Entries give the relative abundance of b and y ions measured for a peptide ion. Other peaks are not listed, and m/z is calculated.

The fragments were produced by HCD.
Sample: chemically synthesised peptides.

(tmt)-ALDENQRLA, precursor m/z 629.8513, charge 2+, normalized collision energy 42
	203.139 [10%] y(2)
	301.207 [56%] b(1)
	359.240 [9%] y(3)
	414.291 [34%] b(2)
	487.299 [8%] y(4)
	528.785 [21%] b(7)^2
	529.318 [100%] b(3)
	585.327 [6%] b(8)^2
	601.342 [25%] y(5)
	658.361 [48%] b(4)
	730.384 [53%] y(6)
	772.404 [28%] b(5)
	845.411 [11%] y(7)
	900.462 [14%] b(6)
	958.495 [11%] y(8)

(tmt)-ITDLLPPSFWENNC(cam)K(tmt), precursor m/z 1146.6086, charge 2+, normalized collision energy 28
	343.254 [9%] b(1)
	376.276 [3%] y(1)
	444.302 [4%] b(2)
	536.306 [3%] y(2)
	559.329 [30%] b(3)
	650.349 [2%] y(3)
	672.413 [32%] b(4)
	754.364 [22%] y(10)^2
	764.392 [5%] y(4)
	785.497 [100%] b(5)
	882.550 [3%] b(6)
	893.435 [3%] y(5)
	1079.514 [3%] y(6)
	1226.583 [1%] y(7)
	1313.615 [1%] y(8)
	1410.667 [3%] y(9)
	1507.720 [24%] y(10)
	1620.804 [1%] y(11)
	1733.888 [1%] y(12)

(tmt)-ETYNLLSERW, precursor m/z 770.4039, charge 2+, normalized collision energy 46
	205.097 [9%] y(1)
	359.213 [56%] b(1)
	361.198 [21%] y(2)
	460.260 [58%] b(2)
	577.273 [4%] y(4)
	623.324 [44%] b(3)
	668.359 [2%] b(9)^2
	690.357 [4%] y(5)
	737.367 [100%] b(4)
	803.441 [3%] y(6)
	850.451 [23%] b(5)
	917.484 [2%] y(7)
	963.535 [3%] b(6)
	1080.547 [2%] y(8)
	1179.609 [3%] b(8)
	1181.595 [5%] y(9)

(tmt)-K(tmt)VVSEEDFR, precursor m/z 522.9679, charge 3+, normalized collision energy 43
	175.119 [22%] y(1)
	294.218 [13%] b(1)^2
	322.187 [100%] y(2)
	343.752 [13%] b(2)^2
	393.286 [11%] b(3)^2
	436.802 [7%] b(4)^2
	437.214 [3%] y(3)
	501.323 [9%] b(5)^2
	565.845 [6%] b(6)^2
	566.257 [2%] y(4)
	623.358 [19%] b(7)^2
	782.332 [3%] y(6)
	881.400 [2%] y(7)
	980.468 [2%] y(8)

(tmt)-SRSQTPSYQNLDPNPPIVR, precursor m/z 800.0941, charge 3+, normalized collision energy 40
	175.119 [16%] y(1)
	237.155 [1%] b(2)^2
	242.666 [1%] y(4)^2
	274.187 [3%] y(2)
	280.671 [1%] b(3)^2
	291.192 [5%] y(5)^2
	317.202 [1%] b(1)
	344.701 [1%] b(4)^2
	387.271 [2%] y(3)
	395.224 [3%] b(5)^2
	443.751 [2%] b(6)^2
	484.324 [8%] y(4)
	487.267 [12%] b(7)^2
	560.335 [2%] b(3)
	568.799 [8%] b(8)^2
	581.377 [30%] y(5)
	632.828 [17%] b(9)^2
	688.394 [3%] b(4)
	689.849 [18%] b(10)^2
	695.420 [6%] y(6)
	746.391 [3%] b(11)^2
	789.442 [4%] b(5)
	792.473 [100%] y(7)
	803.905 [13%] b(12)^2
	907.500 [4%] y(8)
	909.453 [2%] b(14)^2
	973.526 [5%] b(7)
	1020.584 [1%] y(9)
	1134.627 [3%] y(10)
	1136.590 [5%] b(8)
	1264.648 [3%] b(9)
	1378.691 [3%] b(10)
	1606.802 [2%] b(12)

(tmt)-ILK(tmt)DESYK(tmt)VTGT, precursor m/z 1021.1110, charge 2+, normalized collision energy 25
	343.254 [15%] b(1)
	456.338 [9%] b(2)
	734.461 [8%] y(5)
	793.445 [4%] y(10)^2
	813.596 [12%] b(3)
	833.013 [45%] b(8)^2
	849.988 [21%] y(11)^2
	882.547 [100%] b(9)^2
	897.524 [5%] y(6)
	928.623 [47%] b(4)
	933.071 [57%] b(10)^2
	961.582 [35%] b(11)^2
	984.556 [17%] y(7)
	1057.666 [12%] b(5)
	1113.599 [34%] y(8)
	1144.698 [5%] b(6)
	1228.626 [9%] y(9)
	1307.761 [3%] b(7)
	1698.968 [4%] y(11)